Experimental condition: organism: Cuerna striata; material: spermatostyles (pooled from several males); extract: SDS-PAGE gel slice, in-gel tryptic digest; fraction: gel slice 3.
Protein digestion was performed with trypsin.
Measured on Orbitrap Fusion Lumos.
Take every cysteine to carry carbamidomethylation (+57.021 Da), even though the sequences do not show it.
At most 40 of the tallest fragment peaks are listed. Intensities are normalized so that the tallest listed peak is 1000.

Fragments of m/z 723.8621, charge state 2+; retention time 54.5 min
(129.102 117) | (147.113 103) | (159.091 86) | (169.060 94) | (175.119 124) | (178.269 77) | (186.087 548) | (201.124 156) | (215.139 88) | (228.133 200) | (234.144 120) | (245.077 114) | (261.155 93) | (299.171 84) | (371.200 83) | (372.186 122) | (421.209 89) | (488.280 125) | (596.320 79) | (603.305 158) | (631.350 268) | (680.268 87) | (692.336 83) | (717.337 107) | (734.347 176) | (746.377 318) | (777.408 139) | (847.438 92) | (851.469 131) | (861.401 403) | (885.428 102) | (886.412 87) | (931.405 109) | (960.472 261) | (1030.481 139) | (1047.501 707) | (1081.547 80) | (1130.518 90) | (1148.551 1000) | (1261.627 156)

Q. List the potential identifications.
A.
1) GQITSVDDLNTQR, 0.99

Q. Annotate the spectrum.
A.
m/z 169.06: b2-NH3
m/z 175.12: y1
m/z 186.09: b2
m/z 215.14: internal IT
m/z 228.13: internal LN
m/z 299.17: b3
m/z 631.35: y5
m/z 746.38: y6
m/z 861.40: y7
m/z 960.47: y8
m/z 1030.48: y9-NH3
m/z 1047.50: y9
m/z 1148.55: y10
m/z 1261.63: y11

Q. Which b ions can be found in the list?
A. b2 and b3.

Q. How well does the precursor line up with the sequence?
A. Error in ppm: -1.0 (calculated m/z 723.8628).

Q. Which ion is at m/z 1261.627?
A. The peak at m/z 1261.627 comes from y11, that is, the last 11 residues (ITSVDDLNTQR), charge 1+.